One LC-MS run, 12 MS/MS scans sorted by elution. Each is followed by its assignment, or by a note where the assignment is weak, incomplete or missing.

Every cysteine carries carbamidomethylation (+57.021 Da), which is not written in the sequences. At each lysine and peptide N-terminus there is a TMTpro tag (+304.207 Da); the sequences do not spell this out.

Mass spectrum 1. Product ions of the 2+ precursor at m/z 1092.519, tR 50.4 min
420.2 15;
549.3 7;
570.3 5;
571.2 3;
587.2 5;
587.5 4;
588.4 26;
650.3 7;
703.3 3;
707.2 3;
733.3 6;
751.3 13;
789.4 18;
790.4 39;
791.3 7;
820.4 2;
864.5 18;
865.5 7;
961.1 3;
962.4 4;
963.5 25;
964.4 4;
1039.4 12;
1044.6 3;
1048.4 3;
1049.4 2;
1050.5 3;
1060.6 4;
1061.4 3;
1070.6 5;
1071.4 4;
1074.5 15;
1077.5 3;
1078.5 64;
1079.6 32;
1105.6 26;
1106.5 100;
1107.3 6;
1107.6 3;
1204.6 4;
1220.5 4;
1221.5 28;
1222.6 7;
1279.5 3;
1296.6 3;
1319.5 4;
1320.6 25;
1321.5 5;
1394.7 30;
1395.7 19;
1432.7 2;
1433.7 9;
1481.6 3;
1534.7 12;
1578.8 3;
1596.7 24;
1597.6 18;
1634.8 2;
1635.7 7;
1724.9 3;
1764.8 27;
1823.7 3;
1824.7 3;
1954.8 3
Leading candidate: DETTIVDGSGDSDQVQ[Deamidated]GR (probable, 85%); DETTIVDGSGDSDQ[Deamidated]VQGR (unlikely, 10%)
The fragments leave the site open.
Modified residues: deamidation on Q16 | Backbone bonds with an ion: 13 of 17 | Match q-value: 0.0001 | Measured neutral mass: 2183.023 Da
Peak identities, assuming the first: {"1106.5": "y11", "1078.5": "b7", "790.4": "y7", "1079.6": "b7 iso1", "1394.7": "b11", "1221.5": "y12", "1764.8": "y17", "588.4": "y5", "963.5": "b6", "1320.6": "y13", "1596.7": "b13", "1395.7": "b11 iso1", "1597.6": "b13 iso1", "864.5": "b5", "420.2": "b1", "751.3": "b4", "1534.7": "y15", "1433.7": "y14", "1635.7": "y16", "549.3": "b2", "1222.6": "b9", "650.3": "b3", "865.5": "b5 iso1", "791.3": "y7 iso1", "1107.3": "y11 iso1", "733.3": "b4-H2O", "1321.5": "y13 iso1", "570.3": "y5-H2O", "962.4": "y9", "1060.6": "b7-H2O", "1204.6": "b9-H2O", "964.4": "b6 iso1", "1578.8": "b13-H2O", "1279.5": "b10", "1823.7": "b15", "703.3": "y6", "1481.6": "b12", "1824.7": "b15 iso1", "1050.5": "a7"}

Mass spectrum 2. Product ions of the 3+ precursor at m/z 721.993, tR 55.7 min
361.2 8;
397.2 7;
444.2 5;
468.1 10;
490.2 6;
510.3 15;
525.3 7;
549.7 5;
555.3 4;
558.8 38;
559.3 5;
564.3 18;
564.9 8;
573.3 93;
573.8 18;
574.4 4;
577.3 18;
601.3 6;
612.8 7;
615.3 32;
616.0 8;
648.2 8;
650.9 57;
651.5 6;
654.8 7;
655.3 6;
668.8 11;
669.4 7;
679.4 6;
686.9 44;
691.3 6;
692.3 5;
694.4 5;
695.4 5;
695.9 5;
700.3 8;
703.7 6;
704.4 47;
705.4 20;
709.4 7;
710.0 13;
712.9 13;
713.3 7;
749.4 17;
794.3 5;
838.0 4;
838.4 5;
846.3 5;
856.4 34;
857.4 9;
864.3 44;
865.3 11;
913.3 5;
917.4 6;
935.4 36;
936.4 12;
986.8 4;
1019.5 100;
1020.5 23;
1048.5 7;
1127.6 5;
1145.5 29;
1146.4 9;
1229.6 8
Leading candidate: GYSEDYPIADN[Deamidated]GSEEGR (probable, 95%)
Modified residues: deamidation on N11 | Backbone bonds with an ion: 10 of 16 | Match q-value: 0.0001 | Measured neutral mass: 2162.957 Da
Peak identities: {"1019.5": "b6", "573.3": "y11++", "650.9": "b9++", "864.3": "y8", "558.8": "b7++", "935.4": "y9", "856.4": "b5", "615.3": "b8++", "1145.5": "y11", "1020.5": "b6 iso1", "577.3": "y5", "564.3": "y11-H2O++", "749.4": "y7", "510.3": "b6++", "936.4": "y9 iso1", "865.3": "y8 iso1", "468.1": "y9++", "857.4": "b5 iso1", "1146.4": "y11 iso1", "361.2": "y3", "1229.6": "b8", "654.8": "y12++", "1048.5": "y10", "525.3": "b2", "490.2": "y4", "917.4": "y9-H2O", "846.3": "y8-H2O", "838.0": "b13++"}

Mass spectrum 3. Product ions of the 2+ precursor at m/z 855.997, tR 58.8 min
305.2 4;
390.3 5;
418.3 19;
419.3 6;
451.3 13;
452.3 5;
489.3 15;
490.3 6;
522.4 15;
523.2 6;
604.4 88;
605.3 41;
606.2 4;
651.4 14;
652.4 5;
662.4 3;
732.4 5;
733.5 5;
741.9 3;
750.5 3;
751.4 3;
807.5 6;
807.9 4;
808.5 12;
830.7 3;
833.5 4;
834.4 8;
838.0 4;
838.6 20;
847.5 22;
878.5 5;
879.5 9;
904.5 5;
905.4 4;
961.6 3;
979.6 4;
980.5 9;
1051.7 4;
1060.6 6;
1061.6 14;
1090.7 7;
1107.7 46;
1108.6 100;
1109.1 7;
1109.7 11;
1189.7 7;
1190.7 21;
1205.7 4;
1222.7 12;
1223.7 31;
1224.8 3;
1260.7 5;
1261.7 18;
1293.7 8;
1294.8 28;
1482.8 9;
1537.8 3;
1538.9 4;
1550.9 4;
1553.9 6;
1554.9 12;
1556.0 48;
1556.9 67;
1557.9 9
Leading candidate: LAN[Deamidated]GATAGVEAK (confident, 99%)
Modified residues: deamidation on N3 | Backbone bonds with an ion: 10 of 11 | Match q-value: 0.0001 | Measured neutral mass: 1709.979 Da
Peak identities: {"604.4": "b3", "1107.7": "y9", "605.3": "b3 iso1", "418.3": "b1", "489.3": "b2", "522.4": "y2", "651.4": "y3", "451.3": "y1", "1222.7": "y10", "1293.7": "y11", "1189.7": "b10", "1090.7": "y9-NH3", "807.5": "y5", "1060.6": "b9", "523.2": "y2 iso1", "419.3": "b1 iso1", "1260.7": "b11", "904.5": "b7", "652.4": "y3 iso1", "390.3": "a1", "452.3": "y1 iso1", "878.5": "y6", "1205.7": "y10-NH3", "979.6": "y7", "833.5": "b6", "750.5": "y4"}

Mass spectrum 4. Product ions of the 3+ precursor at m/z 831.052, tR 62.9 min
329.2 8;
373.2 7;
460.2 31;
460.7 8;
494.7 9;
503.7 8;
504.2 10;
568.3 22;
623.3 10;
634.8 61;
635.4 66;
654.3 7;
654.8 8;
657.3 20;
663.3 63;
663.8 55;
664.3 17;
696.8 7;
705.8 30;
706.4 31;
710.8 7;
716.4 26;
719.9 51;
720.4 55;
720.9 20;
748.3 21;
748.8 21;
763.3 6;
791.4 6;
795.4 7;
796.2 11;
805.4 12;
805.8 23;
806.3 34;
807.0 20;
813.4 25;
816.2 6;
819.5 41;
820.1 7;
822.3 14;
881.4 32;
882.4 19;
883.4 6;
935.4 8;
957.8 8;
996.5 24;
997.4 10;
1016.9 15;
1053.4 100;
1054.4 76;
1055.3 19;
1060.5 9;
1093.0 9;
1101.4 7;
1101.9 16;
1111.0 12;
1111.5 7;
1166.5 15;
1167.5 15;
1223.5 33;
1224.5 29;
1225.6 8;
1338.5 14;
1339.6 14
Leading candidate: NTHFDSFDGIGN[Deamidated]GSNYSTPR (probable, 85%); NTHFDSFDGIGNGSN[Deamidated]YSTPR (unlikely, 5%)
The fragments leave the site open.
Modified residues: deamidation on N12 | Backbone bonds with an ion: 12 of 19 | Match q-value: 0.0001 | Measured neutral mass: 2490.134 Da
Peak identities, assuming the first: {"1053.4": "y10", "1054.4": "y10 iso1", "663.3": "b9++", "634.8": "b8++", "719.9": "b10++", "1223.5": "y12", "881.4": "y8", "460.2": "y4", "1224.5": "y12 iso1", "996.5": "y9", "805.8": "b12++", "748.3": "b11++", "657.3": "b3", "882.4": "y8 iso1", "1166.5": "y11", "1016.9": "b16++", "1338.5": "y13", "1339.6": "y13 iso1", "1111.0": "b18++", "623.3": "y5", "997.4": "y9 iso1", "504.2": "b6++", "1060.5": "b17++", "329.2": "b3++", "1101.4": "b18-H2O++", "373.2": "y3", "710.8": "b10-H2O++"}

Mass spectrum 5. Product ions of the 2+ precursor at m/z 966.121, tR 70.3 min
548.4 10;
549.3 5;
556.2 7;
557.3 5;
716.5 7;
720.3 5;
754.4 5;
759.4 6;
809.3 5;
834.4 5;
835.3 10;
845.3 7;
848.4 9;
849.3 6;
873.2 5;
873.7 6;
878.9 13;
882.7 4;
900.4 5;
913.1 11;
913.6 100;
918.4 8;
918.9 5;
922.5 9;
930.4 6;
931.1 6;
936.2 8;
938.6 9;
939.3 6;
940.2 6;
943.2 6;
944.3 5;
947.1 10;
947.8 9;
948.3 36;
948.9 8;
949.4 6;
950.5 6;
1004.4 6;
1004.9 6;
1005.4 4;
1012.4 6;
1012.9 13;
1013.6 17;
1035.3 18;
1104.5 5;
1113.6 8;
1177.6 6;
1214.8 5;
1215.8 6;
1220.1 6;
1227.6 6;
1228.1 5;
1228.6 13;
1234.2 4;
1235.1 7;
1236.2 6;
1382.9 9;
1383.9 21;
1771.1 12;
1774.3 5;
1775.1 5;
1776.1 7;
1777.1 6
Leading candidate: GLLQAYKPK via the M+1 peak (unlikely, 35%)
Measured neutral mass: 1930.227 Da (M+1 peak)
Peak identities: {"548.4": "y2", "1382.9": "b7", "716.5": "b4", "1214.8": "y5"}

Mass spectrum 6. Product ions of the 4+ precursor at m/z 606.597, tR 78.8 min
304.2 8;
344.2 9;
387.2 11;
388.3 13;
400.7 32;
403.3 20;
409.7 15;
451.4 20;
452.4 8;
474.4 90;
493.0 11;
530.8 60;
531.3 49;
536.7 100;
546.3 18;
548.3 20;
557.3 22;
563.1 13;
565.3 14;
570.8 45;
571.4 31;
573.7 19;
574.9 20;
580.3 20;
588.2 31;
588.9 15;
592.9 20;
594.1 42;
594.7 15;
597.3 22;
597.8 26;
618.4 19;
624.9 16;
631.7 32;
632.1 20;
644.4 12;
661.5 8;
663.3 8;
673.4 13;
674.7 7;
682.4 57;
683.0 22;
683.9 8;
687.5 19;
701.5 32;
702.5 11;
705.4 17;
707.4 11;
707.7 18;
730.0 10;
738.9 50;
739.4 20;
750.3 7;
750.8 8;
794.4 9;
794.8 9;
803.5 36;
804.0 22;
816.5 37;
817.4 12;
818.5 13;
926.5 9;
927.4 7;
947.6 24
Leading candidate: AEISLELDKN[Deamidated]GLQVER (probable, 95%)
Modified residues: deamidation on N10 | Backbone bonds with an ion: 12 of 15 | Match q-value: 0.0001 | Measured neutral mass: 2422.359 Da
Peak identities: {"682.4": "y9++", "738.9": "y10++", "531.3": "y4", "816.5": "y7", "803.5": "y11++", "701.5": "y6", "588.2": "b8++", "947.6": "b6", "403.3": "y3", "618.4": "b3", "687.5": "b4-H2O", "705.4": "b4", "624.9": "y8++", "818.5": "b5", "817.4": "y7 iso1", "644.4": "y5", "702.5": "y6 iso1", "304.2": "y2"}

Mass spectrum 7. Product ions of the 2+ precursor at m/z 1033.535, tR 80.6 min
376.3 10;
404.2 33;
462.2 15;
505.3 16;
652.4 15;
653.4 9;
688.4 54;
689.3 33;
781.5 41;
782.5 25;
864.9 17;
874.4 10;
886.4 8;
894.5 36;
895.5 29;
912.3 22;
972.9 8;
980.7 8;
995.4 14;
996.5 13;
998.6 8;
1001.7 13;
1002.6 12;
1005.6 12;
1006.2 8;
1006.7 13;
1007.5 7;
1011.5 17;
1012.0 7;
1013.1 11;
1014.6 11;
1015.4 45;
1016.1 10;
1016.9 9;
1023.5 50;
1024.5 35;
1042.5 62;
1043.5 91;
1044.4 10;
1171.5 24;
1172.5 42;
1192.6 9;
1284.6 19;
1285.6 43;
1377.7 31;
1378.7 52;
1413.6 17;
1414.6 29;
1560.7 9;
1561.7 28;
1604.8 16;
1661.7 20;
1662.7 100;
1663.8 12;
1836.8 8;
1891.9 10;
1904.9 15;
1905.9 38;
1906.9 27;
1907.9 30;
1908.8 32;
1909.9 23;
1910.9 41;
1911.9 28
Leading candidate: VTFEIEPAGEPEMGVR via the M+1 peak (confident, 99%)
Modified residues: only the fixed ones | Backbone bonds with an ion: 9 of 15 | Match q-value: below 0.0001 | Measured neutral mass: 2065.055 Da (M+1 peak)
Peak identities: {"1042.5": "y10", "688.4": "y6", "1023.5": "b6", "781.5": "b4", "894.5": "b5", "404.2": "b1", "1377.7": "b10", "782.5": "b4 iso1", "1171.5": "y11", "1661.7": "y15", "1284.6": "y12", "1413.6": "y13", "505.3": "b2", "652.4": "b3", "462.2": "y4", "1005.6": "b6-H2O", "376.3": "a1", "874.4": "y8", "1560.7": "y14"}

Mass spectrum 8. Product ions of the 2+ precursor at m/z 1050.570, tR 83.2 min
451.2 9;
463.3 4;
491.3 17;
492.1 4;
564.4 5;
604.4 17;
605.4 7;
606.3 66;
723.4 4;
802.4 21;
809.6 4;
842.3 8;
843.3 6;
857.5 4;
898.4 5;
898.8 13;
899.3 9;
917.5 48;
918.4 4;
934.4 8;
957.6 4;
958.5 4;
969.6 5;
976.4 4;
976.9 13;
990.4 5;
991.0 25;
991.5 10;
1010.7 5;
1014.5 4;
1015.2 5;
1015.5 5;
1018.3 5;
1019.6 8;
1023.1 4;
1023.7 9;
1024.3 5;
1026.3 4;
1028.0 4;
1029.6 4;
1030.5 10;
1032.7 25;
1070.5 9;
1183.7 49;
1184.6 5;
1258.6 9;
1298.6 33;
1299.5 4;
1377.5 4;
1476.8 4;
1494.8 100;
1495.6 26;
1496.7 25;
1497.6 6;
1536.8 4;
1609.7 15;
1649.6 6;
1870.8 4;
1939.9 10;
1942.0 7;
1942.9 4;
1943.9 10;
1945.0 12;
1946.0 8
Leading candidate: WDPVN[Deamidated]LTCSSALK (confident, 99%)
Modified residues: deamidation on N5 | Backbone bonds with an ion: 9 of 12 | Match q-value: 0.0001 | Measured neutral mass: 2099.125 Da
Peak identities: {"1494.8": "y11", "606.3": "b2", "1183.7": "y8", "917.5": "b5", "1298.6": "y9", "1495.6": "y11 iso1", "802.4": "b4", "491.3": "b1", "1609.7": "y12", "1030.5": "b6", "899.3": "b5-H2O", "451.2": "y1", "1070.5": "y7", "969.6": "y6", "564.4": "y2", "1184.6": "y8 iso1", "1299.5": "y9 iso1", "918.4": "b5 iso1", "809.6": "y5", "463.3": "a1", "492.1": "b1 iso1", "1536.8": "b11", "1476.8": "y11-H2O"}

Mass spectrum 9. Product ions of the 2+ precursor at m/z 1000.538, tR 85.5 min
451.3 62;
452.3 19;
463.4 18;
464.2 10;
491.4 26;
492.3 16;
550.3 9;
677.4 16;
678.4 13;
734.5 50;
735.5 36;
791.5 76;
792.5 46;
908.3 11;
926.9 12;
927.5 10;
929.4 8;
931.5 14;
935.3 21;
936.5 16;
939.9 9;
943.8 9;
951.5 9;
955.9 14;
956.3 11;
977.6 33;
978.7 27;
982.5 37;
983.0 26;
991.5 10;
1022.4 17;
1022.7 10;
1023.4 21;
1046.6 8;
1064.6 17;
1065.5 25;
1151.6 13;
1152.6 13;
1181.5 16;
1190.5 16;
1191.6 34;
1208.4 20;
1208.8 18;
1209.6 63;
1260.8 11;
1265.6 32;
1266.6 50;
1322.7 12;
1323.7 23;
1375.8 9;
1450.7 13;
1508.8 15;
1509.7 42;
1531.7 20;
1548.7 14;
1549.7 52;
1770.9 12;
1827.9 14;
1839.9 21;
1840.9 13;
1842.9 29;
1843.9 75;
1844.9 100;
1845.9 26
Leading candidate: WWN[Deamidated]GSSWGPSVK (probable, 85%)
Modified residues: deamidation on N3 | Backbone bonds with an ion: 10 of 11 | Measured neutral mass: 1999.061 Da
Peak identities: {"791.5": "y5", "1209.6": "b7", "451.3": "y1", "1549.7": "b11", "1266.6": "b8", "734.5": "y4", "1509.7": "y11", "1191.6": "b7-H2O or y9-NH3", "977.6": "y6", "491.4": "b1", "1323.7": "y10", "1023.4": "b6", "1531.7": "b11-H2O", "452.3": "y1 iso1", "463.4": "a1", "1208.8": "y9", "1064.6": "y7", "677.4": "b2", "1181.5": "a7", "1151.6": "y8", "1450.7": "b10", "991.5": "precursor-H2O++", "550.3": "y2", "1046.6": "y7-H2O"}

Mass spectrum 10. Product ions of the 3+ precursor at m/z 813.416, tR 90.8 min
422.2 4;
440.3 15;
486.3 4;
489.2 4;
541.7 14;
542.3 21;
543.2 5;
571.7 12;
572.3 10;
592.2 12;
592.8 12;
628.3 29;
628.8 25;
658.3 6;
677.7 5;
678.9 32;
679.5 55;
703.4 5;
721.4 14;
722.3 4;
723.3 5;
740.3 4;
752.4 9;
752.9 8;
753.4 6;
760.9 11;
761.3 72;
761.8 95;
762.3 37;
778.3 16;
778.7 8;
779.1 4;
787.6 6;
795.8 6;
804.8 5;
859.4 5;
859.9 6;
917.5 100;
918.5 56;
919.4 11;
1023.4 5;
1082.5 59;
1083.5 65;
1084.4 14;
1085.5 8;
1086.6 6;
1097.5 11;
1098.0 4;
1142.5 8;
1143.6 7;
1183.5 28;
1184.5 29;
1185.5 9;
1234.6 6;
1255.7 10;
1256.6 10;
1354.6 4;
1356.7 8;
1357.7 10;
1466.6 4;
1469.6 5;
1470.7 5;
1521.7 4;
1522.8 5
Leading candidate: VDN[Deamidated]SPVPAGITPDFYAGWAR (probable, 85%)
Modified residues: deamidation on N3 | Backbone bonds with an ion: 8 of 19 | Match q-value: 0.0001 | Measured neutral mass: 2437.226 Da
Peak identities: {"917.5": "b6", "761.8": "y14++", "1082.5": "y9", "918.5": "b6 iso1", "678.9": "b11++", "628.3": "b10++", "1183.5": "y10", "542.3": "y5-H2O", "721.4": "b4", "541.7": "y9++", "592.8": "y10++", "1097.5": "b18++", "1255.7": "b10", "752.4": "y14-H2O++", "1142.5": "b9", "1356.7": "b11", "1143.6": "b9 iso1", "859.4": "y16++", "723.3": "y6", "703.4": "b4-H2O", "1522.8": "y14 iso1", "1521.7": "y14", "722.3": "b4 iso1", "489.2": "y4"}

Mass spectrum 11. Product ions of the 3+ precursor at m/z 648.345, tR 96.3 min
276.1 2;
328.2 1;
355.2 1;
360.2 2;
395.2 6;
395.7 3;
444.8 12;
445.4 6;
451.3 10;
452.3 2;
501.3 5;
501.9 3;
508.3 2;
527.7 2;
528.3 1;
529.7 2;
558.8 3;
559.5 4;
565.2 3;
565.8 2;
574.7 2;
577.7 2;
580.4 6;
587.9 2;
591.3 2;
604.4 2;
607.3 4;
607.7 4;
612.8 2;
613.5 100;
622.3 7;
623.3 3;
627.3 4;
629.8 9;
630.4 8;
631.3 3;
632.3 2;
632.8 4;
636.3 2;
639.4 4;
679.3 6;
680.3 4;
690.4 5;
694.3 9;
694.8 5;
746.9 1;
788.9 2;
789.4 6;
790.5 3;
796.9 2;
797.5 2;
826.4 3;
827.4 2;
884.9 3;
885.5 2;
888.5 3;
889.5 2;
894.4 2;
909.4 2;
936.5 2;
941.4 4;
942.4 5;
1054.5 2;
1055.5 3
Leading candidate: IGTNVVLDFGCWTR via the M+1 peak (probable, 90%)
Modified residues: only the fixed ones | Backbone bonds with an ion: 7 of 13 | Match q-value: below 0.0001 | Measured neutral mass: 1942.013 Da (M+1 peak)
Peak identities: {"444.8": "b6++", "622.3": "y4", "789.4": "b5", "679.3": "y5", "690.4": "b4", "501.3": "b7++", "941.4": "y7", "888.5": "b6", "790.5": "b5 iso1", "623.3": "y4 iso1", "826.4": "y6", "527.7": "y8++", "1054.5": "y8", "889.5": "b6 iso1"}

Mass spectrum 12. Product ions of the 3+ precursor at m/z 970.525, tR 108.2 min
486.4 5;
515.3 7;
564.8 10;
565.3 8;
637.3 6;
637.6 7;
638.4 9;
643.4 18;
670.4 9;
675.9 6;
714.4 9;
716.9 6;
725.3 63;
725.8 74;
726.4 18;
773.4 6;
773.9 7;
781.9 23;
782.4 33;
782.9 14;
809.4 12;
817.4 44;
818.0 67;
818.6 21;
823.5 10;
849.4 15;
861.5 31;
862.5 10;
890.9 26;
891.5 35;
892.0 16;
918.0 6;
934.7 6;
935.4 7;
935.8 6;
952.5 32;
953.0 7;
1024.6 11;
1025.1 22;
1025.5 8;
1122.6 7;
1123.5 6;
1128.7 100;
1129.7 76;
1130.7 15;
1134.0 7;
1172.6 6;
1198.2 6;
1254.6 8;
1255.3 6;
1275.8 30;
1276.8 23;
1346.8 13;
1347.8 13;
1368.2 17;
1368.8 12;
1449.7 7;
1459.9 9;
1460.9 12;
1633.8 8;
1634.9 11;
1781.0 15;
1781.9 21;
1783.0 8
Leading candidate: SDYPNQINNVLAFPGIFAGALQVR via the M+1 peak (unlikely, 25%); SDYPN[Deamidated]QINNVLAFPGIFAGALQVR (unlikely, 15%); SDYPNQIN[Deamidated]NVLAFPGIFAGALQVR (unlikely, 15%); SDYPNQINN[Deamidated]VLAFPGIFAGALQVR (unlikely, 10%)
Measured neutral mass: 2908.553 Da (M+1 peak)
Peak identities, assuming the first: {"1128.7": "y11", "1129.7": "y11 iso1", "725.3": "b10++", "817.4": "b12++", "861.5": "y8", "1275.8": "y12", "890.9": "b13++", "1276.8": "y12 iso1", "781.9": "b11++", "1781.9": "b13 iso1", "643.4": "y6", "1781.0": "b13", "1346.8": "y13", "1347.8": "y13 iso1", "1024.6": "b16++", "862.5": "y8 iso1", "564.8": "y11++", "1459.9": "y14", "670.4": "b3", "638.4": "y12++", "714.4": "y7", "1633.8": "b12", "515.3": "y4", "1449.7": "b10", "1122.6": "b7", "675.9": "b9++"}

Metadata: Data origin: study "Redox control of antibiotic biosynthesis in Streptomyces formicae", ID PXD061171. Taxonomy: Streptomyces formicae. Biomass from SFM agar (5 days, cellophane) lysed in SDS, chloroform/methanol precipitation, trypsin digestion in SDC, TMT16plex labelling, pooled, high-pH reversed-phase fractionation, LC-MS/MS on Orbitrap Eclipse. Recorded for this sample: material: whole-cell biomass; medium: SFM agar; time: 5 days growth. Enzyme: trypsin. These are CID spectra acquired on Orbitrap Eclipse. Fragment tolerance: 0.5 m/z.